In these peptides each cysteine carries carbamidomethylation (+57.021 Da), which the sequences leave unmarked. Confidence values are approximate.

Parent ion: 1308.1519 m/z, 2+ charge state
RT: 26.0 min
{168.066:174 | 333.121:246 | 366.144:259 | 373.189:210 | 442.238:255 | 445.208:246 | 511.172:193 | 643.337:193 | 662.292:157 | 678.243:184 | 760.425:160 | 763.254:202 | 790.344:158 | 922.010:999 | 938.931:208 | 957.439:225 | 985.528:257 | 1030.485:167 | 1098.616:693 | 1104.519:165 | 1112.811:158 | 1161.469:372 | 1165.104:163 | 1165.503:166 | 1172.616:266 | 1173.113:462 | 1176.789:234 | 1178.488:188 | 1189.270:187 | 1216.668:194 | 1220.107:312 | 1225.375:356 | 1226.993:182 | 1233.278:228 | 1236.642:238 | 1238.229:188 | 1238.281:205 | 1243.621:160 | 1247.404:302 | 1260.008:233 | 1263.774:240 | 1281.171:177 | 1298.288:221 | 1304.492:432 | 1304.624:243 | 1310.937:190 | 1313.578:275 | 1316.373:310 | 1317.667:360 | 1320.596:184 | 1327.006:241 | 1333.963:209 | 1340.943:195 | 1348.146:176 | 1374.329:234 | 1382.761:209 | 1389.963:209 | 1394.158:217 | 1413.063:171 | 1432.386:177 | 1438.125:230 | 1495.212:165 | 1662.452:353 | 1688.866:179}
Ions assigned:
y9	985.528
y10 +L	1098.616
y13 +QGV	1382.761
y19^2	1030.485
b6	643.337
b10	1104.519
y23-H2O^2	1243.621
b9-H2O	957.439
Top candidate: [Gln->pyro-Glu]-QLFALSCTAEEQGVLPEDLSGVIR - 90%
PTMs: cyclisation to pyroglutamate on the N-terminus
Precursor mass error: -2.1 ppm
Neutral mass: 2614.289 Da
Residues whose order the peaks leave open: Q1-L5, C7-E10, Q12-V14, P16-R24

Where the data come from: Sampled organism(s): Sus scrofa domesticus. Sample conditions: strain: Large White x Landrace crossbred sows; time: day 6 after onset of estrus or insemination; method: Agilent 6550 Q-TOF, reversed-phase C18, positive ESI, auto MS/MS. Proteins were digested with trypsin. Peptide fragmentation: CID.